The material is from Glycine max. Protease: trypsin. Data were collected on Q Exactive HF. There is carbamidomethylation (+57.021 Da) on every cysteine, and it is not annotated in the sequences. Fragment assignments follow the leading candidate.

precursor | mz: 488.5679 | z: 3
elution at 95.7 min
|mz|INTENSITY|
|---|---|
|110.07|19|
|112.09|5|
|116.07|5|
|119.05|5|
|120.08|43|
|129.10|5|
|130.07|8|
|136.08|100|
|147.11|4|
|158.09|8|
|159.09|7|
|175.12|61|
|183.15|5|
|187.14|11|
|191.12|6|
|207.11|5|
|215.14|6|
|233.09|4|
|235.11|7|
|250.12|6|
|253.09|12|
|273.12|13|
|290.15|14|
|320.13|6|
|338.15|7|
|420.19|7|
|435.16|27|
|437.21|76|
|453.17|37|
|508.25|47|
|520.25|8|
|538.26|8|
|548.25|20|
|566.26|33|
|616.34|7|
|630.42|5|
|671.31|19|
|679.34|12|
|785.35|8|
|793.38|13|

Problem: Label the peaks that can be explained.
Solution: 175.12 -> y1 | 290.15 -> y2 | 437.21 -> y3 | 508.25 -> y4 | 671.31 -> y5 | 785.35 -> y6 | 338.15 -> b3 | 453.17 -> b4 | 566.26 -> b5 | 679.34 -> b6 | 793.38 -> b7 | 158.09 -> y1-NH3 | 273.12 -> y2-NH3 | 420.19 -> y3-NH3 | 320.13 -> b3-H2O | 435.16 -> b4-H2O | 548.25 -> b5-H2O | 538.26 -> a5 | 207.11 -> internal-YA-CO | 235.11 -> internal-YA | 253.09 -> internal-HD | 110.07 -> imm(H) | 112.09 -> imm(R-NH3) | 120.08 -> imm(F) | 136.08 -> imm(Y)

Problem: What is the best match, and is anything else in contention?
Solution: EAHDILNYAFDR, 0.99

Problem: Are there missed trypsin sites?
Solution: Zero missed sites.